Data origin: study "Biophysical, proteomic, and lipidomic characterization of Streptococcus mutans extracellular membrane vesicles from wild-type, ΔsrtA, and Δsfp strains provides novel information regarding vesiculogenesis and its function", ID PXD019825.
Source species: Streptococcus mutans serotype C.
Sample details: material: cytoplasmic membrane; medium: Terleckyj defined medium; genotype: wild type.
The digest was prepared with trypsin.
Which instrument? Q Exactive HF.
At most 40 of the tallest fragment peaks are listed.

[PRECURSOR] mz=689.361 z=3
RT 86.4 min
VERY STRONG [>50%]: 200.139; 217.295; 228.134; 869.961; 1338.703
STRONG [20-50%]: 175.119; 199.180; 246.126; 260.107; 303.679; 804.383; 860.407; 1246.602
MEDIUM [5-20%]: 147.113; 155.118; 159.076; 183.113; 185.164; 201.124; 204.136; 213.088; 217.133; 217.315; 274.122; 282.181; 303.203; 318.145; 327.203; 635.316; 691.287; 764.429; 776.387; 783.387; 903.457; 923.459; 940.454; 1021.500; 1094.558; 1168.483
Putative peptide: NIVC[+57.0215]LQPFGC[+57.0215]LPNHIVGK, strong
Modifications: carbamidomethylation on C4 and carbamidomethylation on C10
Elemental formula: C92H148N26O24S2
Share of listed intensity explained: 31%
Bond coverage: 7 of 17
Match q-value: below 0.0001
From protein: 2-hydroxyacyl-CoA dehydratase (IGS65_005695, A0AAX1K055)
Protein's organism: Streptococcus mutans
Peak assignments: y1 147.113 | y2 204.136 | y3 303.203 | y7 764.429 | y12 1338.703 | b2 228.134 | b3 327.203 | b16-NH3²⁺ 923.459 | a2 200.139